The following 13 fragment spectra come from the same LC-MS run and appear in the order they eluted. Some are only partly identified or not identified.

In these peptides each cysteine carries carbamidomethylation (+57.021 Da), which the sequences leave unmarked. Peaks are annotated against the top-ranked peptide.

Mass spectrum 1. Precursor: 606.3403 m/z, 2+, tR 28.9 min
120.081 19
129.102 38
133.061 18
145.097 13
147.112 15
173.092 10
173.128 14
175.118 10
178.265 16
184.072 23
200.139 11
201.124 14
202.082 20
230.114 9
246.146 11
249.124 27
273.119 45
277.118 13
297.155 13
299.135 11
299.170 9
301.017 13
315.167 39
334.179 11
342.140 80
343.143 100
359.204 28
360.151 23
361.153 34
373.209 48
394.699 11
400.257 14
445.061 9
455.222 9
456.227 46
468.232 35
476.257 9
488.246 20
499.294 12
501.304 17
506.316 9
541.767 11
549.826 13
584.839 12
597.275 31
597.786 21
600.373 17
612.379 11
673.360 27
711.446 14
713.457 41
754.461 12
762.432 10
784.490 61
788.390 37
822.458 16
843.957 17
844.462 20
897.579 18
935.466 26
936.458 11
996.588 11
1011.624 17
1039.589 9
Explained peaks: none made
First choice: none found

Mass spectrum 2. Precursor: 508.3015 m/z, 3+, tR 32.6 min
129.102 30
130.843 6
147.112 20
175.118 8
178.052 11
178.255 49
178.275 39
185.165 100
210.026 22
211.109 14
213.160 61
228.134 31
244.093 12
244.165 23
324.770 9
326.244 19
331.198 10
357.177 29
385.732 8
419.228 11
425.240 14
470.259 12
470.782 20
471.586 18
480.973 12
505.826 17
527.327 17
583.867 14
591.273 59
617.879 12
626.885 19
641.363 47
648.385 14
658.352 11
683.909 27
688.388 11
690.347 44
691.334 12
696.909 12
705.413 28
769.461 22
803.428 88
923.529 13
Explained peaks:
147.112,y(1) +K
244.165,y(2) +P
331.198,y(3) +S
641.363,y(6) +PNV
769.461,y(7) +K
470.782,y(8)^2 +K[Carbamyl]
527.327,y(9)^2 +I
583.867,y(10)^2 +L
648.385,y(11)^2 +E
705.413,y(12)^2 +N
228.134,b(2) +IN
357.177,b(3) +E
470.259,b(4) +L
129.102,y(1)-H2O
923.529,y(8)-NH3
211.109,b(2)-NH3
First choice: INELIK[Carbamyl]KPNVSPK
Conf.: 85%
Other candidates: something else, probability 15%
Calculated monoisotopic mass: 1521.8879 Da
Precursor mass error: -3.4 ppm

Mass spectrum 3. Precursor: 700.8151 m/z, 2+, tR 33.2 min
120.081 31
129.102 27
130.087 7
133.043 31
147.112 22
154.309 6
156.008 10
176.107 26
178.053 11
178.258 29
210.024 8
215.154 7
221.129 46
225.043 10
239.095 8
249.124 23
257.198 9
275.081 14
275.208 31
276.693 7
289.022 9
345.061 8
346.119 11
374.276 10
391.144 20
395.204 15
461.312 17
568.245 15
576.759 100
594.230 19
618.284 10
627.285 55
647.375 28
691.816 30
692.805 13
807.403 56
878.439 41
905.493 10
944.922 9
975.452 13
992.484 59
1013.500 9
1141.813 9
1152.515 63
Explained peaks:
147.112,y(1) +K
275.208,y(2) +K
374.276,y(3) +V
461.312,y(4) +S
647.375,y(6) +GE
807.403,y(7) +C
878.439,y(8) +A
992.484,y(9) +N
1152.515,y(10) +C
576.759,y(10)^2
627.285,y(11)^2 +T
249.124,b(2) +FT
594.230,b(5) +CNA
129.102,y(1)-H2O
130.087,y(1)-NH3
257.198,y(2)-H2O
395.204,y(7)-H2O^2
975.452,y(9)-NH3
568.245,y(10)-NH3^2
618.284,y(11)-H2O^2
391.144,b(3)-H2O
221.129,a(2)
691.816,prec-H2O^2
275.081,internal CN
346.119,internal CNA
120.081,Imm-F
133.043,Imm-C(cam)
First choice: FTCNACGESVKK
Conf.: 99%
Calculated monoisotopic mass: 1399.6224 Da
Precursor mass error: -4.8 ppm

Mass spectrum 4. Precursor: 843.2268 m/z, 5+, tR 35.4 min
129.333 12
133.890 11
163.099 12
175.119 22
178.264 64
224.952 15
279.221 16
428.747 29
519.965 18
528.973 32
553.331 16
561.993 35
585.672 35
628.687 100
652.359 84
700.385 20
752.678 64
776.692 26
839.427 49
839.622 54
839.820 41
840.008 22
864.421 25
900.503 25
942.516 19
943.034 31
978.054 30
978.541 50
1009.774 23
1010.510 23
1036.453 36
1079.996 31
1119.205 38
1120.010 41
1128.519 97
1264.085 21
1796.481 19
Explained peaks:
175.119,y(1) +R
700.385,y(6)
864.421,y(16)^2
1036.453,y(20)^2
1079.996,y(21)^2 +S
1128.519,y(22)^2 +P
752.678,y(22)^3
1264.085,y(25)^2 +AEA
528.973,b(14)^3
561.993,b(15)^3 +V
585.672,b(16)^3 +A
942.516,b(17)^2 +E
628.687,b(17)^3
978.054,b(18)^2 +A
652.359,b(18)^3
1120.010,y(22)-NH3^2
839.427,prec-NH3^5
839.622,prec-NH3^5 iso1
839.820,prec-NH3^5 iso2
First choice: RFIPRPRPAAPPPMVAEAPSGGTEPGSEGERAEDSGQRPR as its M+2 isotope
Conf.: 90%
Calculated monoisotopic mass: 4209.0886 Da

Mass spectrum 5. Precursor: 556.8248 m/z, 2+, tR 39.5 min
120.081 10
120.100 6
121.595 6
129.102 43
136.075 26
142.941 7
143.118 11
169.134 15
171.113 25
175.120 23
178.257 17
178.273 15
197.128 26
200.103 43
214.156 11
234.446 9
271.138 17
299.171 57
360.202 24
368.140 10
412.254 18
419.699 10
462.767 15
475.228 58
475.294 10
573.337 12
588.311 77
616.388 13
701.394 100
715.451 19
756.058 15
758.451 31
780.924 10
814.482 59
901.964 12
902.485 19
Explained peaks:
175.120,y(1) +R
360.202,y(3) +GQ
475.228,y(4) +N[Deamidated]
588.311,y(5) +L
701.394,y(6) +L
814.482,y(7) +I
171.113,b(2) +VA
299.171,b(3) +Q
412.254,b(4) +I
143.118,a(2)
200.103,internal AQ
First choice: VAQILLN[Deamidated]GQR
Conf.: 98%
Calculated monoisotopic mass: 1111.6350 Da
Precursor mass error: +0.1 ppm

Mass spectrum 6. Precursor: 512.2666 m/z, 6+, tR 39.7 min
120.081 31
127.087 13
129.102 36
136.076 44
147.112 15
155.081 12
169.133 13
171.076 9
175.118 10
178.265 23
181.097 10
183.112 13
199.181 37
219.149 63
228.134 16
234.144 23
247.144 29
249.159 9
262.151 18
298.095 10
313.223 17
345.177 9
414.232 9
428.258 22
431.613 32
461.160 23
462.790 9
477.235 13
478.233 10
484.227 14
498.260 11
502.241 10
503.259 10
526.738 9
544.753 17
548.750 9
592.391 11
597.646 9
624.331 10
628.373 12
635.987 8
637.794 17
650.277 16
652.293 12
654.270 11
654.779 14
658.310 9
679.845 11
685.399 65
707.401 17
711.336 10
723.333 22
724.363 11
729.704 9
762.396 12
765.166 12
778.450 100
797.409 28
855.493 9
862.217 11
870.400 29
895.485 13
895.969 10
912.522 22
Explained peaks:
147.112,y(1) +K
234.144,y(2) +S
624.331,y(10)^2
797.409,y(13)^2 +AFQ
895.485,y(15)^2 +PV
729.704,y(19)^3
129.102,y(1)-H2O
345.177,y(3)-H2O
414.232,y(7)-H2O^2
679.845,b(12)-NH3^2
199.181,a(2)
461.160,internal YCH
484.227,internal AFQH
120.081,Imm-F
136.076,Imm-Y
First choice: LLYCHPPPGKDPVAFQHQHQQLLESK as its M+1 isotope
Conf.: 60%
Other candidates: something else, probability 40%

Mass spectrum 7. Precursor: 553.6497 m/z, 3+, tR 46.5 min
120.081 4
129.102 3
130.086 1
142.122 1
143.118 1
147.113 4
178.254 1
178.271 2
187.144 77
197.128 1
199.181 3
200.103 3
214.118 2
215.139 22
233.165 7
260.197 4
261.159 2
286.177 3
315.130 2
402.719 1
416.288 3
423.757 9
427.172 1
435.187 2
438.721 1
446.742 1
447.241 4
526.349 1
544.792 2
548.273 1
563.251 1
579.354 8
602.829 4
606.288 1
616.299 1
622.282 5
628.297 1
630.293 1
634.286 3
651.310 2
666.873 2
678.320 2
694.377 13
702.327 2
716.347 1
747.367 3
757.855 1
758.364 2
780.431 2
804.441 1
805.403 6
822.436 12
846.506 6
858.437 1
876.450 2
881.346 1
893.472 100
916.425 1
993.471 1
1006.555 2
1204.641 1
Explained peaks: none made
First choice: none found

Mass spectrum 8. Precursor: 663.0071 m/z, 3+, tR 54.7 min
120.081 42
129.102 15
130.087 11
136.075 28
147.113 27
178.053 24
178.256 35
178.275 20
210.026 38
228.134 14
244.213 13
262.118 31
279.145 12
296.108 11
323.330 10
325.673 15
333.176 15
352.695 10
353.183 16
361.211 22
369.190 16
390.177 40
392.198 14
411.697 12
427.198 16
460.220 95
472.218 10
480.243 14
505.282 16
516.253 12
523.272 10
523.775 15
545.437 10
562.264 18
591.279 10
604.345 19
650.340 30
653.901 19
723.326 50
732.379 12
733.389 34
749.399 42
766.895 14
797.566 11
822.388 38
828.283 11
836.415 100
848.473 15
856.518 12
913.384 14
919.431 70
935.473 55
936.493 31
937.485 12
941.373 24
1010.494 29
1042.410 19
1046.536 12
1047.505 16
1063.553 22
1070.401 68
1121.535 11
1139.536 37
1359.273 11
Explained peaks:
147.113,y(1) +K
392.198,y(3) +NM
505.282,y(4) +L
604.345,y(5) +V
733.389,y(6) +E
1010.494,y(9) +GGY
1139.536,y(10) +E
650.340,b(5)
325.673,b(5)^2
749.399,b(6) +V
848.473,b(7) +V
129.102,y(1)-H2O
130.087,y(1)-NH3
935.473,y(8)-H2O
1121.535,y(10)-H2O
732.379,b(6)-NH3
136.075,Imm-Y
First choice: NVHK[Carbamyl]QVVEGGYEVLNMK
Conf.: 75%
Other candidates: [Carbamyl]-NVHKQVVEGGYEVLNMK, probability 5%; something else, probability 20%
The fragments leave the site open.

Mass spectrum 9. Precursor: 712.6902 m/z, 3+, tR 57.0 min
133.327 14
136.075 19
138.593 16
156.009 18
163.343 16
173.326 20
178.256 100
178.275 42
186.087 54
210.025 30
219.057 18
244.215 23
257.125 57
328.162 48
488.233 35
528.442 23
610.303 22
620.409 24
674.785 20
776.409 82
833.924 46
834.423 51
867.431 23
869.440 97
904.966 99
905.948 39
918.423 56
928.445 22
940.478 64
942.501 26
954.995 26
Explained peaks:
776.409,y(15)^2
833.924,y(16)^2 +D
869.440,y(17)^2 +A
904.966,y(18)^2 +A
940.478,y(19)^2 +A
186.087,b(2) +[Carbamyl]-AA
257.125,b(3) +A
328.162,b(4) +A
834.423,y(16)^2 iso1
First choice: [Carbamyl]-AAAAAADGERPGPGPLLVGCSR
Conf.: 35%
Other candidates: something else, probability 65%

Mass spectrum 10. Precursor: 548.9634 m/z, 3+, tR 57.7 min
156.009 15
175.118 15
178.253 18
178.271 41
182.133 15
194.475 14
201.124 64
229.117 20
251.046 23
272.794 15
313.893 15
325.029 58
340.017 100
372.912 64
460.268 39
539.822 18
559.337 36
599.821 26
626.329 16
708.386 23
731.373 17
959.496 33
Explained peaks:
175.118,y(1) +R
460.268,y(3) +WV
559.337,y(4) +V
959.496,y(8)
708.386,y(12)^2
229.117,b(2) +DL
599.821,y(10)-NH3^2
201.124,a(2)
First choice: DLTVQKADDVVWVR as its M+1 isotope
Conf.: 90%
Calculated monoisotopic mass: 1642.8679 Da

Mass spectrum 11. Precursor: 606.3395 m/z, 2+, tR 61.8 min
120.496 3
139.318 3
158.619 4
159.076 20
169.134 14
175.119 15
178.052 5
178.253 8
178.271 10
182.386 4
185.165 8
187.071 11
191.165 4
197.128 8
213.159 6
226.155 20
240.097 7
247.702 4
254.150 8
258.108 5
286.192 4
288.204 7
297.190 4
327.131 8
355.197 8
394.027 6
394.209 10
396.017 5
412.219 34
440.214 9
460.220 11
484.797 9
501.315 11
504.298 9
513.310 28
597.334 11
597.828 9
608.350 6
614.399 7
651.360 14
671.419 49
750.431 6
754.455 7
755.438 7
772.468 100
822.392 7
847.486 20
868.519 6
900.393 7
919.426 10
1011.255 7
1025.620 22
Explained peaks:
175.119,y(1) +R
288.204,y(2) +L
501.315,y(4) +NV
614.399,y(5) +L
671.419,y(6) +G
772.468,y(7) +T
484.797,y(9)^2 +T[Dehydrated]I
1025.620,y(10) +G
513.310,y(10)^2
187.071,b(2) +DA
327.131,b(4) +GT[Dehydrated]
440.214,b(5) +I
754.455,y(7)-H2O
755.438,y(7)-NH3
868.519,y(8)-NH3
504.298,y(10)-H2O^2
159.076,a(2)
412.219,a(5)
597.334,prec-H2O^2
597.828,prec-NH3^2
169.134,internal T[Dehydrated]I-CO
185.165,internal VL-CO
197.128,internal T[Dehydrated]I
213.159,internal VL
254.150,internal GT[Dehydrated]I
355.197,internal GT[Dehydrated]IT
First choice: DAGT[Dehydrated]ITGLNVLR
Conf.: 85%
Other candidates: something else, probability 15%
Calculated monoisotopic mass: 1210.6670 Da
Precursor mass error: -2.1 ppm

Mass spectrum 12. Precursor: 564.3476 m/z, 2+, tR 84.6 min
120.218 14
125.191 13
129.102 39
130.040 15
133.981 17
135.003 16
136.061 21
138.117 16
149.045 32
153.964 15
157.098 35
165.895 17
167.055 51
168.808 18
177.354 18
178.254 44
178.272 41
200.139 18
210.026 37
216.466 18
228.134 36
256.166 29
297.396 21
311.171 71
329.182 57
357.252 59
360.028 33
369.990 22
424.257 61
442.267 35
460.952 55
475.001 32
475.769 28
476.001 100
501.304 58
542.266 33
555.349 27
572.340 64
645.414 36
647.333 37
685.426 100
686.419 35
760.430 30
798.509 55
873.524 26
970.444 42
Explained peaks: none made
First choice: no reliable match

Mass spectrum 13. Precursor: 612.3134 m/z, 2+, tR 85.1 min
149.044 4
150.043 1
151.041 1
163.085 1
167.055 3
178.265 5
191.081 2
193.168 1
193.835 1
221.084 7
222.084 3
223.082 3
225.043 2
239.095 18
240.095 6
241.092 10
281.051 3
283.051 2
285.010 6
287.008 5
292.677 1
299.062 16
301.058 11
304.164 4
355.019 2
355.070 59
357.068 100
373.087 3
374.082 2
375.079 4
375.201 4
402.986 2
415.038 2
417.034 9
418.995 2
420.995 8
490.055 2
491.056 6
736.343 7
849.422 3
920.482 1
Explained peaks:
736.343,y(7)
849.422,y(8) +L
191.081,b(1) +[Carbamyl]-F
304.164,b(2) +L
375.201,b(3) +A
163.085,a(1)
First choice: [Carbamyl]-FLALGCSSLGR
Conf.: 40%
Other candidates: something else, probability 60%

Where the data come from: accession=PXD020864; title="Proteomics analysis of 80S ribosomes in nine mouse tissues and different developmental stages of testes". In terms of species, the sample is from Mus musculus. Sample conditions: material: testis; time: adult; extract: 80S ribosome (monosome) proteins. Protease: trypsin. Precursors were fragmented using HCD; instrument: Orbitrap Fusion Lumos.